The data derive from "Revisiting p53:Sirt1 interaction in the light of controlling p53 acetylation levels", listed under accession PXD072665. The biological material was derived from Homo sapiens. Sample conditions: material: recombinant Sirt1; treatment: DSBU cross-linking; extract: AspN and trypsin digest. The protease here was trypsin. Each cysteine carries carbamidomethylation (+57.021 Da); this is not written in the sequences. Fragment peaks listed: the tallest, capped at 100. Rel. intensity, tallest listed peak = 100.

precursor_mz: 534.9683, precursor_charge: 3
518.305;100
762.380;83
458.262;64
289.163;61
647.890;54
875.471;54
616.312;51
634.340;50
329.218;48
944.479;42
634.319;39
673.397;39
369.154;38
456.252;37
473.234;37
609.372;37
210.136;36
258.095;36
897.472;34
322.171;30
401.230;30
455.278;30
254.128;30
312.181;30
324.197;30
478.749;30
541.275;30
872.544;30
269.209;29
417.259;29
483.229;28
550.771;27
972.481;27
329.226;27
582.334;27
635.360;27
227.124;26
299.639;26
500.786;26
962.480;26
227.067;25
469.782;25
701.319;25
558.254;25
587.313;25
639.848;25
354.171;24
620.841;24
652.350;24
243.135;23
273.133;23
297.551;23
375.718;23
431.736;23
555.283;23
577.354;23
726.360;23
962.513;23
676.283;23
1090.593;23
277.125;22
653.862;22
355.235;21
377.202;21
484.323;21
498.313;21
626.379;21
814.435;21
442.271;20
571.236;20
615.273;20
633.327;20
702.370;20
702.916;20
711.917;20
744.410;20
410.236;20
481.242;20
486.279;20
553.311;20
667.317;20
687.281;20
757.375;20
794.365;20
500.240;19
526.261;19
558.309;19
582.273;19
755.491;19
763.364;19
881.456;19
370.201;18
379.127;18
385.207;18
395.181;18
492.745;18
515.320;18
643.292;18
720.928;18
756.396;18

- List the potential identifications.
  KAALEKSLEDTKNR (0.99)

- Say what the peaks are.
  * 289.163 = y_2
* 417.259 = y_3
* 473.234 = y_8-NH3++
* 518.305 = y_4
* 616.312 = y_5-NH3
* 633.327 = y_5
* 702.370 = y_12++
* 762.380 = y_6
* 875.471 = y_7
* 944.479 = y_8-H2O
* 962.480 = y_8
* 1090.593 = y_9

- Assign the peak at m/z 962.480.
  The ion y_8 gives the peak at m/z 962.480; it corresponds to the last 8 residues (SLEDTKNR), charge 1+.

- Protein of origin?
  Keratin, type I cytoskeletal 9 (KRT9, P35527), residues 391 to 404.